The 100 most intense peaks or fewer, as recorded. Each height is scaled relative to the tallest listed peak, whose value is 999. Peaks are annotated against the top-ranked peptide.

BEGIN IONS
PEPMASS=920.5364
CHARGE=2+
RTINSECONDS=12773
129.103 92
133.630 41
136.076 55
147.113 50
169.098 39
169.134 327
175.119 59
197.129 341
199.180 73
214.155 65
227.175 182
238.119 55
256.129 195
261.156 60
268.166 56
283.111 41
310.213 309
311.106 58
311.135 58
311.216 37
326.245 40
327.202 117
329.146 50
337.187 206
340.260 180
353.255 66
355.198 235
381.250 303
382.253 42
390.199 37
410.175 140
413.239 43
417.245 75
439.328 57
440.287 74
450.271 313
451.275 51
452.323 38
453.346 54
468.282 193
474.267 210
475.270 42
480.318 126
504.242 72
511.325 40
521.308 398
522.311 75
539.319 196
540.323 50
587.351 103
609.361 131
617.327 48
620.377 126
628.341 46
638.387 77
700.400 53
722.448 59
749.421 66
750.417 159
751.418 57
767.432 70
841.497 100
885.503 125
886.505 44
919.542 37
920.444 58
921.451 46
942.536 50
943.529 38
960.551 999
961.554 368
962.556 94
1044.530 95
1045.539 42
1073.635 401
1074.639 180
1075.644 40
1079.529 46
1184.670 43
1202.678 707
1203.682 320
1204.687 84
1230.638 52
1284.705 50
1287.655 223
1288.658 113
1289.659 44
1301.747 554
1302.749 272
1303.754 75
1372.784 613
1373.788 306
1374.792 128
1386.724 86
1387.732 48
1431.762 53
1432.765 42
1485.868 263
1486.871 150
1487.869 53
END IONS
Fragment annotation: y1 +K = 147.113, y2 +N = 261.156, y4 +GV = 417.245, y5 +G = 474.267, y6 +L = 587.351, y7 +Y = 750.417, y9 +PI = 960.551, y10 +L = 1073.635, y11 +E = 1202.678, y12 +V = 1301.747, y13 +A = 1372.784, y14 +L = 1485.868, y16^2 +PV = 841.497, b3 +SAP = 256.129, b4 +V = 355.198, b5 +L = 468.282, b6 +A = 539.319, b7 +V = 638.387, b8 +E = 767.432, y1-18 = 129.103, y11-18 = 1184.670, b3-18 = 238.119, b4-18 = 337.187, b5-18 = 450.271, b6-18 = 521.308, b7-18 = 620.377, b8-18 = 749.421, a4 = 327.202, a5 = 440.287, a6 = 511.325, int AP = 169.098, int PV-28 = 169.134, int PV = 197.129, int APV = 268.166, int PVL = 310.213, int APVL = 381.250, int LAVE = 413.239, int PVLAV = 480.318, int PVLAVE = 609.361, Y immonium = 136.076, int PVL isotope = 311.216, int APVL isotope = 382.253, b5-18 isotope = 451.275, y5 isotope = 475.270, b6-18 isotope = 522.311, b6 isotope = 540.323, y7 isotope = 751.418, y9 isotope = 961.554, y9 2nd isotope = 962.556, y10 isotope = 1074.639, y10 2nd isotope = 1075.644, y11 isotope = 1203.682, y11 2nd isotope = 1204.687, y12 isotope = 1302.749, y12 2nd isotope = 1303.754, y13 isotope = 1373.788, y13 2nd isotope = 1374.792, y14 isotope = 1486.871, y14 2nd isotope = 1487.869
Candidate: SAPVLAVELPIYLGGVNK
Est. probability: 0.99
Molecular formula: C86H142N20O24 | Calculated monoisotopic mass: 1839.0506 Da | Error: +4.2 ppm | Explained intensity: 80% | Backbone bonds with an ion: 14 of 17 | Neutral mass: 1839.058 Da | Residues the ladder does not order: S1-A2, P10-I11, G15-V16

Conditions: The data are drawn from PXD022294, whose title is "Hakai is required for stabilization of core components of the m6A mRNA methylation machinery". The analysed material came from Drosophila melanogaster. Recorded for this sample: strain: S2R+; material: cells; genotype: control knockdown (lacZ dsRNA). Protease for the digest: trypsin. These are HCD spectra acquired on Q Exactive Plus.